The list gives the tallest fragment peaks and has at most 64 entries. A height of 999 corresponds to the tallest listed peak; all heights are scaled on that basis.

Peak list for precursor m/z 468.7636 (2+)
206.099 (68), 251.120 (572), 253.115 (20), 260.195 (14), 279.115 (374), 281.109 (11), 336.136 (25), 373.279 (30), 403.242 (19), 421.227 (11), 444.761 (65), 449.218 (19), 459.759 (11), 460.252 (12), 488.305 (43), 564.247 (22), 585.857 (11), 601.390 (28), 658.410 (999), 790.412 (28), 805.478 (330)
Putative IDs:
* MFGLDILK (99%)
Theoretical neutral mass: 935.5150 Da | Precursor error: -2.5 ppm | Explained intensity: 94% | Order not shown by the fragments: none
Matched peaks:
ion	m/z
y6	658.410
a2	251.120
b2	279.115
y7	805.478
y4	488.305
y3	373.279
b7	790.412
y5	601.390
b3	336.136
b5	564.247
y7(2+)	403.242
b4	449.218
y2	260.195
parent-NH3(2+)	460.252
parent-H2O(2+)	459.759
a4	421.227

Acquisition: The peptides result from digestion with trypsin. Data were collected with CID fragmentation on LTQ Orbitrap Velos.